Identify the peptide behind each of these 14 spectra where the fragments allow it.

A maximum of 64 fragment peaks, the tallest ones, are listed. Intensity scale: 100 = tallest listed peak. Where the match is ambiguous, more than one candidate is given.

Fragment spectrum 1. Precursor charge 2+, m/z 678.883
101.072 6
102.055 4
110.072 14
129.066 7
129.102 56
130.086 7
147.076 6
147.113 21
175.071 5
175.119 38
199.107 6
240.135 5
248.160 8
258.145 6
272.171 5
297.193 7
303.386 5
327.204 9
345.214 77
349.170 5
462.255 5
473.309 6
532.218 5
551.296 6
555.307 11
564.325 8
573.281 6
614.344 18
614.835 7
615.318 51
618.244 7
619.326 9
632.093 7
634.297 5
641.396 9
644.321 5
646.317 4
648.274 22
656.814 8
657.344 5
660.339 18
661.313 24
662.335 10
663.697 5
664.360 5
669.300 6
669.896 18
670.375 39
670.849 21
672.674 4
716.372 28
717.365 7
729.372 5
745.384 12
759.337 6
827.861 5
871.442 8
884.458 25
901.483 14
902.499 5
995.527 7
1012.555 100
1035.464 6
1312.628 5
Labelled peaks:
mz,ion
101.072,imm. Q
129.102,y1-H2O
130.086,y1-NH3
147.113,y1
240.135,int(SVA-H2O)
248.160,y2
258.145,int(SVA)
297.193,int(PAK)
327.204,y3-H2O
345.214,y3
473.309,y4
555.307,b11^2+
641.396,y6
670.375,precursor-NH3^2+
716.372,b7
884.458,b9
995.527,b10-NH3
1012.555,b10
First choice: RSVASSQPAKPTK (90%)
Chemical formula: C57H101N19O19 | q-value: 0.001 | Source protein: Tight junction protein 1 (TJP1, Q07157) | Residues whose order the peaks leave open: R1-Q7, P8-A9

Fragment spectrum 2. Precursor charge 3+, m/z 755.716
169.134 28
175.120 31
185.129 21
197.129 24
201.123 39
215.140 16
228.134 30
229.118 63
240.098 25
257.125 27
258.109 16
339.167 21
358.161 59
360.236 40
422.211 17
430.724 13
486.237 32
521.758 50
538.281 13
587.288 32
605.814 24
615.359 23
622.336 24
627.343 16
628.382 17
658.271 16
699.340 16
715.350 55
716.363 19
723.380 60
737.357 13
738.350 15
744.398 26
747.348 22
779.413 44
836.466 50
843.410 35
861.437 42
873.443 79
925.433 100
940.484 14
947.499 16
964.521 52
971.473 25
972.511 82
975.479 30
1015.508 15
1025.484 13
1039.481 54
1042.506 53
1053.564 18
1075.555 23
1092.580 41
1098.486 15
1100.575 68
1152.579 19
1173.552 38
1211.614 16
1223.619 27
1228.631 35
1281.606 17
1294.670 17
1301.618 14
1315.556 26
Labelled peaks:
mz,ion
175.120,y1
360.236,y3
422.211,b7^2+
486.237,b8^2+
521.758,b9^2+
538.281,y9-NH3^2+
587.288,b5
622.336,y5
715.350,b6
723.380,y6
836.466,y7
843.410,b7
947.499,y8-NH3
964.521,y8
971.473,b8
1025.484,b9-NH3
1042.506,b9
1075.555,y9-NH3
1092.580,y9
1173.552,b10
1223.619,y10
1294.670,y11
1301.618,b11
First choice: RPDFAQQQAMQQLTFDGKR (99%)
Chemical formula: C97H153N31O30S | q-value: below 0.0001 | Source protein: pre-mRNA 3' end processing protein WDR33 (WDR33, Q9C0J8) | Residues whose order the peaks leave open: R1-A5, F15-D16, G17-K18

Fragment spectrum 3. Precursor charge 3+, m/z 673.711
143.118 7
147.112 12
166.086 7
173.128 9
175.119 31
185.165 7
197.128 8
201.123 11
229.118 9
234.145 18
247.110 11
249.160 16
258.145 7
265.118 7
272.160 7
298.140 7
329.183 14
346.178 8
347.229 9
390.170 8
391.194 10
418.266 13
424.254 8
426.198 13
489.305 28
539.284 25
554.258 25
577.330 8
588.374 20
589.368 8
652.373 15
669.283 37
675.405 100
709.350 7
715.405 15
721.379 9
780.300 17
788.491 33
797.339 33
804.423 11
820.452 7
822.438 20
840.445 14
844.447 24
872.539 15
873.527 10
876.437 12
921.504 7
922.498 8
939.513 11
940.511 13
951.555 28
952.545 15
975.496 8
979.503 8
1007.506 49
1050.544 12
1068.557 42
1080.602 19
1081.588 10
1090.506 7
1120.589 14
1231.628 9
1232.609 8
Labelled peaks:
mz,ion
147.112,y1
201.123,y4-NH3^2+
229.118,int(VE)
234.145,y2
258.145,int(SVA)
272.160,int(ALS)
298.140,int(PEA)
329.183,int(QLS)
347.229,y3
418.266,y4
426.198,int(PEAQ)
489.305,y5
539.284,b5
588.374,y6
652.373,b6
675.405,y7
721.379,b7-H2O
788.491,y8
822.438,b8-H2O
840.445,b8
921.504,b9-H2O
922.498,b9-NH3
939.513,b9
940.511,b9 M+1
951.555,y9
1050.544,b10-H2O
1068.557,b10
1080.602,y10
1231.628,b11
First choice: LPEAQLSTVEYISVAALSK (99%)
Chemical formula: C91H151N21O30 | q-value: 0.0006 | Source protein: Solute carrier family 25 member 32 (SLC25A32, Q9H2D1) | Residues whose order the peaks leave open: L1-Q5, S7-T8

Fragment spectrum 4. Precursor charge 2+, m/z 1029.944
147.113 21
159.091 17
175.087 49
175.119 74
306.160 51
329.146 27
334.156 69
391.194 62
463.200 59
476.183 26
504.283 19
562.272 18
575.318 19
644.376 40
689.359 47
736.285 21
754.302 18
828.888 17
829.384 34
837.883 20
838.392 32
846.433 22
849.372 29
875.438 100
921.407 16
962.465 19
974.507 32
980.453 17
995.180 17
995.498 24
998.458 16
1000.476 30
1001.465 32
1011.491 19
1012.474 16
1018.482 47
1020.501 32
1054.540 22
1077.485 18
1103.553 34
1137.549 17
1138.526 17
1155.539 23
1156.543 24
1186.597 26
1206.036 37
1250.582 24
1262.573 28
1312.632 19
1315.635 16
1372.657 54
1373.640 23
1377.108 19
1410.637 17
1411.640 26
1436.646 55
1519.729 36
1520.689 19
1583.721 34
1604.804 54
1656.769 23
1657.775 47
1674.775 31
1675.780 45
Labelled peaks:
mz,ion
159.091,imm. W
175.119,y1
329.146,b3
391.194,y3
476.183,b4
504.283,y4
575.318,y5
689.359,y6
875.438,y7
921.407,y15-NH3^2+
974.507,y8
1103.553,y9
1250.582,y10
1315.635,y11-CH4SO
1372.657,y12-CH4SO
1436.646,y12
1519.729,y13-CH4SO
1583.721,y13
First choice: AEQM[Oxidation]FGEM[Oxidation]EVWNAISER (99%)
Chemical formula: C87H131N23O31S2 | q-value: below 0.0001 | Source protein: Pre-mRNA-processing factor 40 homolog A (PRPF40A, O75400) | Residues whose order the peaks leave open: A1-Q3, G6-E7, S15-E16

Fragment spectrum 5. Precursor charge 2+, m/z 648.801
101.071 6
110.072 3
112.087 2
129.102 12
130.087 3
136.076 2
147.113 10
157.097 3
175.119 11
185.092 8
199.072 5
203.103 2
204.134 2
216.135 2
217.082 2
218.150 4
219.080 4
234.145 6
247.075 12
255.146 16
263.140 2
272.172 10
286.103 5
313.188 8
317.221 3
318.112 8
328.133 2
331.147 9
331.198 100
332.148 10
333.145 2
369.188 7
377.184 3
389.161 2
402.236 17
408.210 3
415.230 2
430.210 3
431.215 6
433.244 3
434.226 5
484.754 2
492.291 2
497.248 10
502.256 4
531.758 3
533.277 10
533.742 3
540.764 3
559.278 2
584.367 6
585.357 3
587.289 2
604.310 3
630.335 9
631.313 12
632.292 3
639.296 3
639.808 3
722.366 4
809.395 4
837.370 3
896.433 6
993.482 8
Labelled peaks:
mz,ion
129.102,y1-H2O
130.087,y1-NH3
147.113,y1
199.072,b2-H2O
216.135,y2-H2O
217.082,b2
234.145,y2
286.103,b3-H2O
408.210,y4
497.248,y11^2+
531.758,y12-H2O^2+
540.764,y12^2+
722.366,y8
809.395,y9
896.433,y10
993.482,y11
First choice: DTSPSSGSAVSSSK (99%)
Chemical formula: C50H85N15O25 | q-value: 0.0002 | Source protein: Periphilin-1 (PPHLN1, Q8NEY8) | Residues whose order the peaks leave open: D1-T2, G7-V10

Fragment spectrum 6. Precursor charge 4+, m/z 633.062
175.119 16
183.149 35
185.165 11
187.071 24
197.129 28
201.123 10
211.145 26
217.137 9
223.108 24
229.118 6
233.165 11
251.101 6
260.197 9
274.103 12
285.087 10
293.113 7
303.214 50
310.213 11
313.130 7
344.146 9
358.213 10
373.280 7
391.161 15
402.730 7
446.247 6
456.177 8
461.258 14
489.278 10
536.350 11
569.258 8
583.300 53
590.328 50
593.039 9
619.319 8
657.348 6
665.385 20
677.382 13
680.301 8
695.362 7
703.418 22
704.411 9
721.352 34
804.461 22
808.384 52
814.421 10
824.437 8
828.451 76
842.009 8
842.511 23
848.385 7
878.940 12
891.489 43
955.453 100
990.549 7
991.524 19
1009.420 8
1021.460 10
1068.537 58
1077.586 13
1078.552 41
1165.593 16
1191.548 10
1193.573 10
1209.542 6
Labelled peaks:
mz,ion
175.119,y1
303.214,y2
313.130,b3-H2O
344.146,int(DDL)
402.730,y7^2+
446.247,y8^2+
489.278,y4
590.328,y5
619.319,y17^3+
695.362,y19^3+
703.418,y6
804.461,y7
814.421,y15^2+
878.940,y16^2+
891.489,y8
990.549,y9
1077.586,y10
First choice: GSWDDLVEGHNELSVSTLTADKR (99%)
Chemical formula: C107H169N31O40 | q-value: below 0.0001 | Source protein: Activating signal cointegrator 1 complex subunit 3 (ASCC3, Q8N3C0) | Residues whose order the peaks leave open: G1-D4, D5-L6, G9-L13, A20-D21

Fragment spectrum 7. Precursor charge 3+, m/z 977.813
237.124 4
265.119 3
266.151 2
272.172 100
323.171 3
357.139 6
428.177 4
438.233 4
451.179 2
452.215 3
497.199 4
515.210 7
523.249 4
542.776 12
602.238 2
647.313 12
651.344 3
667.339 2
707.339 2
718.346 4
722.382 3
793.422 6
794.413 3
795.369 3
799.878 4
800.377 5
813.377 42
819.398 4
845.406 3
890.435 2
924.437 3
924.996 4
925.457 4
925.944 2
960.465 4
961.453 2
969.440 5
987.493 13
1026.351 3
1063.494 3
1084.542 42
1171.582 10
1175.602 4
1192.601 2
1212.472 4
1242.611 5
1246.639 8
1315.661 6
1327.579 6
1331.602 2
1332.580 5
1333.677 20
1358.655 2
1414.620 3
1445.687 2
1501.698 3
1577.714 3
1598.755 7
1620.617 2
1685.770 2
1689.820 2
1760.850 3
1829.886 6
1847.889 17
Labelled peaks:
mz,ion
266.151,int(PPA)
272.172,y2
323.171,int(PGPA)
357.139,int(PSGD)
428.177,int(PSGDA)
438.233,int(PPATA)
452.215,int(PGPAE)
515.210,int(PSGDAS)
523.249,int(PGPAEA)
542.776,y10^2+
647.313,y5
667.339,b15^2+
718.346,y6
722.382,b8
793.422,b9
799.878,y16^2+
800.377,y16^2+ M+1
819.398,y7
845.406,b19^2+
890.435,y8
924.437,b21^2+
960.465,b11-NH3
969.440,y20-NH3^2+
987.493,y9
1084.542,y10
1171.582,y11
1175.602,b13
1242.611,y12
1246.639,b14
1315.661,b15-H2O
1333.677,b15
1501.698,y15
1598.755,y16
1685.770,y17
1689.820,b19
1760.850,b20
1829.886,b21-H2O
1847.889,b21
First choice: AAKPGPAEAPSPTASPSGDASPPATAPYDPR (99%)
Chemical formula: C127H195N35O45 | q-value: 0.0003 | Source protein: Zinc finger CCCH domain-containing protein 4 (ZC3H4, Q9UPT8) | Residues whose order the peaks leave open: A1-E8, P10-T13, S17-D19, P27-D29, P30-R31

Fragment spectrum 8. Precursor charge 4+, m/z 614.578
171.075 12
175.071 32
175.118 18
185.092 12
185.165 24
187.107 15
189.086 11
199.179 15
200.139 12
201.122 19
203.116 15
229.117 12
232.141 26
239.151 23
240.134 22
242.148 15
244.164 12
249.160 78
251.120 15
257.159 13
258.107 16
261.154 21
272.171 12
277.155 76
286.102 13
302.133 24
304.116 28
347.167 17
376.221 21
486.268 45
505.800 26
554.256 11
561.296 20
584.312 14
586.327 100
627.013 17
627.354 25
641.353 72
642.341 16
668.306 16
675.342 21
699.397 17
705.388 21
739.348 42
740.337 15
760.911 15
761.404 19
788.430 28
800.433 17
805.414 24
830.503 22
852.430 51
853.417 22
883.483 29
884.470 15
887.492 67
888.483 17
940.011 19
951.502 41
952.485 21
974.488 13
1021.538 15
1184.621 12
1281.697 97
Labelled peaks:
mz,ion
175.071,b2
258.107,b3-H2O
261.154,y2
302.133,int(SDV)
584.312,y10-NH3^2+
627.013,y16^3+
627.354,y16^3+ M+1
641.353,y11^2+
705.388,y12^2+
760.911,y13-NH3^2+
883.483,y15^2+
940.011,y16^2+
974.488,y8
1184.621,y10
1281.697,y11
First choice: SSTSDVLDIQKPPLSHQTFLNK (90%)
Chemical formula: C108H175N29O36 | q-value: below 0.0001 | Source protein: Tyrosine-protein phosphatase non-receptor type 13 (PTPN13, Q12923) | Residues whose order the peaks leave open: T3-V6, D8-Q10, P13-L14, S15-L20, N21-K22

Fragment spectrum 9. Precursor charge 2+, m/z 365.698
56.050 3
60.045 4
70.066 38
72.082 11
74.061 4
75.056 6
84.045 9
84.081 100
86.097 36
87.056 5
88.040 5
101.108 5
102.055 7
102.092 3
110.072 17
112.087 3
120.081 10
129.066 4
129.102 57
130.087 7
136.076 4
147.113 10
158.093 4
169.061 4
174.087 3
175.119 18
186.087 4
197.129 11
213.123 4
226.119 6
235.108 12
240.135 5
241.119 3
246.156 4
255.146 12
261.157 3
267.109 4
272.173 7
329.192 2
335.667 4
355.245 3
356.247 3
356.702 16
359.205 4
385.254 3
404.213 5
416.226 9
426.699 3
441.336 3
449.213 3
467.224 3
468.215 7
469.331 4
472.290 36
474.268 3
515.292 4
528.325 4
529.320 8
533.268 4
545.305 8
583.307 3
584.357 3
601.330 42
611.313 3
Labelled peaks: nothing assigned
First choice: no reliable match

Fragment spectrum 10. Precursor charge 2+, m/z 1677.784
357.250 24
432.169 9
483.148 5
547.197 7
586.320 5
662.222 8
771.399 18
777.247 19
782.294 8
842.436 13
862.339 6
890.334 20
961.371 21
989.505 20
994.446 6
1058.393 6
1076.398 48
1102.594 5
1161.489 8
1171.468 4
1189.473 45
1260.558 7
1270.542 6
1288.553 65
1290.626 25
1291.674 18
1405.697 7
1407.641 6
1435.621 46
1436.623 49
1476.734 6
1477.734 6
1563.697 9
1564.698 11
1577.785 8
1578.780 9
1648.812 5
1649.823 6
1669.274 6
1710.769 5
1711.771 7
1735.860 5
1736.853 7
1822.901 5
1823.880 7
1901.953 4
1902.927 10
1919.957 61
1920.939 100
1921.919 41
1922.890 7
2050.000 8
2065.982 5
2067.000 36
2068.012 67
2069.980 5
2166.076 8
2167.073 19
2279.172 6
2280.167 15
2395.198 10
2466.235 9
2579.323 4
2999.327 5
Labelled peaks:
mz,ion
357.250,y3
432.169,b3
483.148,int(HDDD)
547.197,b4
586.320,y5
662.222,b5
771.399,y7
777.247,b6
842.436,y8
862.339,a7
890.334,b7
961.371,b8
989.505,y9
1058.393,b9-H2O
1076.398,b9
1102.594,y10
1161.489,a10
1171.468,b10-H2O
1189.473,b10
1260.558,a11
1270.542,b11-H2O
1288.553,b11
1405.697,y13
1435.621,b12
1436.623,b12 M+1
1476.734,y14
1477.734,y14 M+1
1577.785,y15
1578.780,y15 M+1
1648.812,y16
1649.823,y16 M+1
1669.274,precursor-NH3^2+
1735.860,y17
1736.853,y17 M+1
2067.000,y20
2068.012,y20 M+1
2166.076,y21
2167.073,y21 M+1
2279.172,y22
2280.167,y22 M+1
First choice: MYHDDDLADLVFPSSATADTSIFAGQNDPLK (99%)
Chemical formula: C147H220N36O52S | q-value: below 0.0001 | Source protein: Microtubule-associated protein 4 (MAP4, P27816) | Residues whose order the peaks leave open: M1-H3, P13-S14, D19-S21, G25-Q26, N27-D28, P29-K31

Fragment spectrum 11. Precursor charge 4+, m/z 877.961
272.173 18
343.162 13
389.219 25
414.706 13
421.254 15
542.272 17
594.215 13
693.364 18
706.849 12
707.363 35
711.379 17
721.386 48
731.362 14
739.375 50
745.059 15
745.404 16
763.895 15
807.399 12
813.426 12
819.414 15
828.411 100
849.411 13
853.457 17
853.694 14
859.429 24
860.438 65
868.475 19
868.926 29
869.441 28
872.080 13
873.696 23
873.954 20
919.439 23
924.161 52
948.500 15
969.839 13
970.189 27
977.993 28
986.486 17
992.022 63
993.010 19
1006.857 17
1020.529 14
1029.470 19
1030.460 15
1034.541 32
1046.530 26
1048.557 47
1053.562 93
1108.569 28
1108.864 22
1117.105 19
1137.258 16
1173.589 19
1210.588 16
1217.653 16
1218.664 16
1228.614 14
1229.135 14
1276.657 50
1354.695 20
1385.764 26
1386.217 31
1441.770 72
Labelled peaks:
mz,ion
343.162,b4-H2O
389.219,int(PYK)
414.706,y7^2+
707.363,b13^2+
711.379,a7
721.386,y12^2+
731.362,y6
739.375,b7
745.059,y19^3+
763.895,b14^2+
819.414,b22^3+
828.411,y7
873.696,precursor-NH3^4+
873.954,precursor-NH3^4+ M+1
924.161,y24^3+
948.500,y16^2+
969.839,y25^3+
977.993,b18^2+
992.022,y17^2+
1034.541,b19^2+
1048.557,y18^2+
1053.562,y9
1108.569,y19-NH3^2+
1117.105,y19^2+
1137.258,y30^3+
1276.657,b12
1441.770,y12
First choice: VSSSIQHPETPLHISGFHLPYKPKPPQETEK (90%)
Chemical formula: C160H246N42O47 | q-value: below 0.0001 | Source protein: RNA-binding protein NOB1 (NOB1, Q9ULX3) | Residues whose order the peaks leave open: S2-Q6, P8-L12, G16-H18, P20-K22, P23-K24, P26-K31

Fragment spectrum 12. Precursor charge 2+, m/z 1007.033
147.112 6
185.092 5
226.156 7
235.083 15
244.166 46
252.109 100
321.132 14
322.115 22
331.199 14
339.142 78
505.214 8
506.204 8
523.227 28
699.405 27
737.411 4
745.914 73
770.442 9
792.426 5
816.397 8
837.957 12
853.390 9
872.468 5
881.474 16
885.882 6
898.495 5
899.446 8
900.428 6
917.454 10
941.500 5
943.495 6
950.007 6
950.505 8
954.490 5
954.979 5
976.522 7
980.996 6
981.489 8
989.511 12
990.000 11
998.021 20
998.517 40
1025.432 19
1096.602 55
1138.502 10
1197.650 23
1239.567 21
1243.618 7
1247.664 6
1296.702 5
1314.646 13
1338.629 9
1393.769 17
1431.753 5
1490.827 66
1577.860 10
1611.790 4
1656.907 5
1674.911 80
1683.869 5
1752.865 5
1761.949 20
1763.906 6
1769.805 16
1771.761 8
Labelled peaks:
mz,ion
147.112,y1
185.092,int(SP)
226.156,y2-H2O
235.083,b2-NH3
244.166,y2
252.109,b2
321.132,b3-H2O
322.115,b3-NH3
331.199,y3
339.142,b3
505.214,b5-H2O
506.204,b5-NH3
523.227,b5
699.405,y7
745.914,y16^2+
770.442,y8
816.397,b8
837.957,y18^2+
872.468,y19-H2O^2+
881.474,y19^2+
898.495,y10
899.446,b9-H2O
900.428,b9-NH3
917.454,b9
941.500,y20-NH3^2+
950.007,y20^2+
950.505,y20^2+ M+1
998.021,precursor-H2O^2+
998.517,precursor-NH3^2+
1096.602,y12
1197.650,y13
1243.618,b13
1314.646,b14
1393.769,y15
1490.827,y16
1577.860,y17
1656.907,y18-H2O
1674.911,y18
1752.865,b19-NH3
1761.949,y19
First choice: NHSPSPPVTPTGAAPSLASPK (99%)
Chemical formula: C88H141N25O29 | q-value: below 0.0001 | Source protein: NHS-like protein 1 (NHSL1, Q5SYE7) | Residues whose order the peaks leave open: P7-V8, P10-T11, G12-A13, P15-A18

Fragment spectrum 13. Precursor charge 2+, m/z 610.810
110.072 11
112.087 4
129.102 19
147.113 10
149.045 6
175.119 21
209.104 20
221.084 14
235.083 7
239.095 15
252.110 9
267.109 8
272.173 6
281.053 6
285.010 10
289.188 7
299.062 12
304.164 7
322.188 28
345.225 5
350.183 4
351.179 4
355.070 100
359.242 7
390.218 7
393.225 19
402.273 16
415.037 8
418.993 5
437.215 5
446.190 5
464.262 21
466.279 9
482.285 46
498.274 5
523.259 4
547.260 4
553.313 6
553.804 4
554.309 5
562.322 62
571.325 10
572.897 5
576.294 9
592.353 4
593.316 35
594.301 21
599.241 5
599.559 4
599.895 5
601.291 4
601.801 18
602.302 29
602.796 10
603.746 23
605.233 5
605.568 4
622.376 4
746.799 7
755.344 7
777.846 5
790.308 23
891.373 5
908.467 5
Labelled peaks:
mz,ion
110.072,imm. H
112.087,imm. R-NH3
175.119,y1
272.173,y2
466.279,y4
523.259,y9-NH3^2+
599.241,b6
601.801,precursor-H2O^2+
602.302,precursor-NH3^2+
622.376,y5
755.344,b7
908.467,y8-NH3
First choice: ASHSSERPPPR (90%)
Chemical formula: C50H81N19O17 | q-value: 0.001 | Source protein: Protein transport protein Sec16A (SEC16A, O15027) | Residues whose order the peaks leave open: A1-E6

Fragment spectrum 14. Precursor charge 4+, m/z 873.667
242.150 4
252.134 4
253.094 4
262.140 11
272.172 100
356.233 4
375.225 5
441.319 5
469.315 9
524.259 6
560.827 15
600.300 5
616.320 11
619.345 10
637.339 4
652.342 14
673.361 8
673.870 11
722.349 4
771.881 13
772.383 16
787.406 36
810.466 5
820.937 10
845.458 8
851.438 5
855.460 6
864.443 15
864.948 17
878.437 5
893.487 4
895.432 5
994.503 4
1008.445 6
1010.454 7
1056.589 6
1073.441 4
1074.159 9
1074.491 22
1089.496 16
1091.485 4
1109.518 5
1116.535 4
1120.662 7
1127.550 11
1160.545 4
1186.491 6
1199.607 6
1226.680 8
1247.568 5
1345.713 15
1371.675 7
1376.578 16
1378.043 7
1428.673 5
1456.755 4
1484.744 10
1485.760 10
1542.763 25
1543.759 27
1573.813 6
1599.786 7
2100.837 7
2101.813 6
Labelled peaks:
mz,ion
272.172,y2
356.233,b3
441.319,a4
469.315,b4
524.259,y4
560.827,b10^2+
637.339,y5
652.342,int(PVSRPD)
673.870,b12^2+
864.443,b16-NH3^2+
864.948,b16-NH3^2+ M+1
895.432,y7
994.503,b18^2+
1008.445,y26^3+
1010.454,y8
1073.441,y18^2+
1074.159,b28^3+
1074.491,b28^3+ M+1
1116.535,b20^2+
1120.662,b10
1186.491,y20^2+
First choice: KVQIPVSRPDPEPVSDNEEDSYDEEIHDPR (90%)
Chemical formula: C148H227N41O57 | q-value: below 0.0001 | Source protein: Tight junction protein 1 (TJP1, Q07157) | Residues whose order the peaks leave open: K1-Q3, P5-D10, P11-E12, P13-E18, E19-D20, S21-Y22, H27-D28, P29-R30

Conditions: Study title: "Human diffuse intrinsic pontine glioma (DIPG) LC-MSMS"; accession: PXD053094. The biological source of the sample is Homo sapiens. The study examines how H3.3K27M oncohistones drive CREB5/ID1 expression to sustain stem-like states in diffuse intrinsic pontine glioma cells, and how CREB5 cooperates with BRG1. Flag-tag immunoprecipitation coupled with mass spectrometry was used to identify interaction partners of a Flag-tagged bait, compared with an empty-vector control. Experimental condition: material: anti-Flag immunoprecipitate from whole-cell lysate; extract: Flag affinity pull-down, SDS-PAGE gel bands. Proteolytic enzyme: trypsin. Note that the data were acquired on Q Exactive HF with HCD fragmentation.